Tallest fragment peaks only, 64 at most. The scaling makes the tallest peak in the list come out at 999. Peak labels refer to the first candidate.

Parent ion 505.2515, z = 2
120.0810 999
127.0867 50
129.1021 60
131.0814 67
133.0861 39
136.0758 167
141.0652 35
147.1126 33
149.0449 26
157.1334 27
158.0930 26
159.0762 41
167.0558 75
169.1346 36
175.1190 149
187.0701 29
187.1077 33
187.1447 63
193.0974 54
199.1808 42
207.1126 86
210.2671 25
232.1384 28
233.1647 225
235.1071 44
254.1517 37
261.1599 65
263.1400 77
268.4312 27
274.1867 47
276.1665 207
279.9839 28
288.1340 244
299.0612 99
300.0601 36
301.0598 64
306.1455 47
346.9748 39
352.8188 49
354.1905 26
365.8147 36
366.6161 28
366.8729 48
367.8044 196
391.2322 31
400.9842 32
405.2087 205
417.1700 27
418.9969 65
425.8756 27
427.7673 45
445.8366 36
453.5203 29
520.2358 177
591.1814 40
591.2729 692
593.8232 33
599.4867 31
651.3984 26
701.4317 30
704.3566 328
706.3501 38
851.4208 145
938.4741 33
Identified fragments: 175.1190 = y1 +R; 276.1665 = y2 +T; 405.2087 = y3 +E; 520.2358 = y4 +D; 591.2729 = y5 +A; 704.3566 = y6 +L; 851.4208 = y7 +F; 159.0762 = b2 +AS; 306.1455 = b3 +F; 158.0930 = y1-NH3; 141.0652 = b2-H2O; 288.1340 = b3-H2O; 131.0814 = a2; 187.0701 = int AD; 207.1126 = int SF-CO; 233.1647 = int FL-CO; 235.1071 = int SF; 261.1599 = int FL; 120.0810 = imm F
Peptide: ASFLADETR - 99%
Modifications: none; Calculated monoisotopic mass: 1008.4876 Da; Precursor mass error: +0.8 ppm; Backbone bonds with an ion: 7 of 8; Protein match: Proteasome 26S subunit (PTSG_04760, F2U9M0); Residues: 31-39; Organism: Salpingoeca rosetta; Precursor neutral mass: 1008.488 Da; Stretches of unproven order: A1-S2

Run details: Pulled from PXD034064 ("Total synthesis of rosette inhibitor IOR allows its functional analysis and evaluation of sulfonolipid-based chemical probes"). The study examines the function and protein binding partners of the bacterial sulfonolipid IOR-1A, an inhibitor of rosette formation in the choanoflagellate Salpingoeca rosetta. Synthetic photoaffinity IOR probes were applied to live cells or lysates of S. rosetta and of the bacteria Algoriphagus machipongonensis and Echinicola pacifica. After UV crosslinking, probe-bound proteins were enriched and identified by chemical proteomics. Photoaffinity probe (7.5 µM) labelling with UV crosslinking, then click chemistry to biotin-TAMRA. Streptavidin enrichment with on-bead trypsin/Lys-C digestion, or in-gel digestion. Nano-LC on a 50 cm C18 column, DDA on Q Exactive Plus/HF. The sample was digested using trypsin.